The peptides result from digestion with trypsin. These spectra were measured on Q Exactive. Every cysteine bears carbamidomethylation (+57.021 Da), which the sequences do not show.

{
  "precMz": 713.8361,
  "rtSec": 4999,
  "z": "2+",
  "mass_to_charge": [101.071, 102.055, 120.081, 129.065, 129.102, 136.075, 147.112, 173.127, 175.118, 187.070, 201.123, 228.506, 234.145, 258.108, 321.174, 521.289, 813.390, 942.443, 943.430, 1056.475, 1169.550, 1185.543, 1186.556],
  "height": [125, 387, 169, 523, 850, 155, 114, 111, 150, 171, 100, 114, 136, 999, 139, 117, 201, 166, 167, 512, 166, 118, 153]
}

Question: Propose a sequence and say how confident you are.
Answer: AGELNEEYSLSSK
P(correct): 99%

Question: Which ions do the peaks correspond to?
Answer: a2 (101.071); imm. E (102.055); b2 (129.065); y1-H2O (129.102); imm. Y (136.075); y1 (147.112); int SL-CO (173.127); int GE (187.070); int SL (201.123); y2 (234.145); b3 (258.108); y3 (321.174); y5 (521.289); y7 (813.390); y8 (942.443); y9 (1056.475); y10 (1169.550)

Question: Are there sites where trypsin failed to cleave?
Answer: None.

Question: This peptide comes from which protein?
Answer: Uncharacterized protein (THAPSDRAFT_10417, B8LCK9, Thalassiosira pseudonana), residues 192 to 204.

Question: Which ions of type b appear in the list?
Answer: b2 and b3.

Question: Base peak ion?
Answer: m/z 258.108 is assigned as b3, that is, the first 3 residues (AGE), charge 1+.